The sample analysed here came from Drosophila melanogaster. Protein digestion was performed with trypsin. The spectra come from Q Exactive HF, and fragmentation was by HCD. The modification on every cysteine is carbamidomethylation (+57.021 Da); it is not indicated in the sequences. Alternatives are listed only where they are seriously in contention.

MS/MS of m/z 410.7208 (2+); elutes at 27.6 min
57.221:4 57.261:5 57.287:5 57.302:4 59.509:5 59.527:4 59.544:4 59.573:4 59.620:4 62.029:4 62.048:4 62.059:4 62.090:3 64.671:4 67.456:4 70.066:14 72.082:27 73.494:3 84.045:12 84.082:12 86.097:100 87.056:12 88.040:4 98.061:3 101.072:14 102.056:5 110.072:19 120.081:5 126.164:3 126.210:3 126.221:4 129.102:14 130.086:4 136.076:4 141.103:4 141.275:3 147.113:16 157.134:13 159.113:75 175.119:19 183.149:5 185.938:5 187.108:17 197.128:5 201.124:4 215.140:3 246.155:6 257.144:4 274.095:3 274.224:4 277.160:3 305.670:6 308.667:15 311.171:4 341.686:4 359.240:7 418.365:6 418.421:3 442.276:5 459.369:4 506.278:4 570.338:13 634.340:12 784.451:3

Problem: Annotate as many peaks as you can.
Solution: 72.082 = immonium V, 84.045 = immonium Q-NH3, 86.097 = immonium L/I, 101.072 = immonium Q, 159.113 = a(2), 175.119 = y(1), 187.108 = b(2), 246.155 = y(2), 359.240 = y(3), 442.276 = y(4)-CH4SO, 506.278 = y(4), 570.338 = y(5)-CH4SO, 634.340 = y(5)

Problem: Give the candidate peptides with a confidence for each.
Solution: SVQM[Oxidation]LAR
Conf.: 99%